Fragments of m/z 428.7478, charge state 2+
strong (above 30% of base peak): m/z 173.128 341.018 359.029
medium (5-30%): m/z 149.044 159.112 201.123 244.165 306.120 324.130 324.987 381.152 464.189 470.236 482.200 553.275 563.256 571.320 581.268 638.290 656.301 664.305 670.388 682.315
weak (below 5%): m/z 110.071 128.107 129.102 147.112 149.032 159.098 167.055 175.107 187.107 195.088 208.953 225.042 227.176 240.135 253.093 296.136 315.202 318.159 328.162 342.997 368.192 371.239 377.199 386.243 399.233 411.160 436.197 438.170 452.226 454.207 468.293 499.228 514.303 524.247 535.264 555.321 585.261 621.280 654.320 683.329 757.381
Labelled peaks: {"147.112": "y1", "244.165": "y2", "315.202": "y3", "386.243": "y4", "514.303": "y5", "571.320": "y6", "670.388": "y7", "187.107": "b2", "129.102": "y1-H2O", "159.112": "a2"}
Best candidate: SVVGQAAPK, 90%
Formula: C37H65N11O12
Monoisotopic mass: 855.4814 Da
Matched intensity: 12%
Bond coverage: 7 of 8
Precursor neutral mass: 855.481 Da
Termini: one end was not made by the enzyme
Order not fixed by the main ion series: S1-V2

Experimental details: Material from Arabidopsis thaliana was analysed. The sample: material: leaf; extract: anti-GFP immunoprecipitate, on-bead tryptic digest. Cleaved with trypsin. Analysis was carried out on LTQ Orbitrap.